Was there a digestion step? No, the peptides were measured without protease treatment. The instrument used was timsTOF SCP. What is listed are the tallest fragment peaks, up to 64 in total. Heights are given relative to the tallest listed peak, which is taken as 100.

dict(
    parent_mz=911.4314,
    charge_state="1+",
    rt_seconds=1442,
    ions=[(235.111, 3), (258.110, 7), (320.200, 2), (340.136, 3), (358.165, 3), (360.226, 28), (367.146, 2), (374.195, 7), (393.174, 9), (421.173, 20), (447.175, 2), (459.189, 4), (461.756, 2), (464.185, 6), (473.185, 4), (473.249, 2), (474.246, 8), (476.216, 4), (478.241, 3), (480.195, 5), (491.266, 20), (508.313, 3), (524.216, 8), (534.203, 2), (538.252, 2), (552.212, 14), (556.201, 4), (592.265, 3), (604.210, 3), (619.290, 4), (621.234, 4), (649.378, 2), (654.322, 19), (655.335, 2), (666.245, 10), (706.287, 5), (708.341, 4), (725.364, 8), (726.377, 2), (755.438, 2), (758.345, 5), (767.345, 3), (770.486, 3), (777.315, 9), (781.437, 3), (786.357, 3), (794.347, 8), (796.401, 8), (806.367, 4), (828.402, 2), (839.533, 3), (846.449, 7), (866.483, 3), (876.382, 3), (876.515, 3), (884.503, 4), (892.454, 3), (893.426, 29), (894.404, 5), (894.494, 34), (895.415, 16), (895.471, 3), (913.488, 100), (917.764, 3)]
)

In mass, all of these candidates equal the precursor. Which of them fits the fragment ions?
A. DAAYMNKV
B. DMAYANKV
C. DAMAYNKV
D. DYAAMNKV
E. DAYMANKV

Which one? A, DAAYMNKV.

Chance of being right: 99%
Ion assignments: 360.23 (y3), 491.27 (y4), 654.32 (y5), 725.36 (y6), 796.40 (y7), 258.11 (b3), 421.17 (b4), 552.21 (b5), 666.25 (b6), 794.35 (b7), 473.25 (y4-H2O), 474.25 (y4-NH3), 708.34 (y6-NH3), 534.20 (b5-H2O), 777.32 (b7-NH3), 393.17 (a4), 524.22 (a5), 893.43 (p-H2O), 894.40 (p-NH3), 480.20 (int. AYMN), 655.34 (y5 iso1), 726.38 (y6 iso1)